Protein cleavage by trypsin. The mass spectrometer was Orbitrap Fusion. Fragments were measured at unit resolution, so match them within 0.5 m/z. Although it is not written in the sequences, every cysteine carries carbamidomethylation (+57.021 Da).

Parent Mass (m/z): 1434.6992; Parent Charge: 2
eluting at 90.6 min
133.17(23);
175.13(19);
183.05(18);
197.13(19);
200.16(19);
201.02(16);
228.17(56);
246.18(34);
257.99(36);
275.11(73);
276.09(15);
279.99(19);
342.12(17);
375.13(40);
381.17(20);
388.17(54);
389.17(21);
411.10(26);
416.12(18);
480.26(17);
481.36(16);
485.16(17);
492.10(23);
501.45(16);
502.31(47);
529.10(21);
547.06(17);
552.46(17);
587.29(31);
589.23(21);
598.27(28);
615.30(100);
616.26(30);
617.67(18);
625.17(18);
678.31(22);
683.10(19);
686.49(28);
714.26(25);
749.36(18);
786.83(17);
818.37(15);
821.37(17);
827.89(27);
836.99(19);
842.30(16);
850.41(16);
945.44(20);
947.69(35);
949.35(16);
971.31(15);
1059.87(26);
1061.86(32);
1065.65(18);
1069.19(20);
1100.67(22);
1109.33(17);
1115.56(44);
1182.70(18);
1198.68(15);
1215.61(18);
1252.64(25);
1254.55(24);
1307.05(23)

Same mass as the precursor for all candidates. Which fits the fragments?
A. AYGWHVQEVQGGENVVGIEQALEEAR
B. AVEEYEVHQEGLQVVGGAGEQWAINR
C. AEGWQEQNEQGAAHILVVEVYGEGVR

Option A, AYGWHVQEVQGGENVVGIEQALEEAR.

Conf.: 99%
Identified fragments: y1 175.13, y2 246.18, y3 375.13, y8 945.44, y10 1115.56, b5 615.30, b6 714.26, b7 842.30, b8 971.31, b10 1198.68, y2-H2O 228.17, a5 587.29, b5 M+1 616.26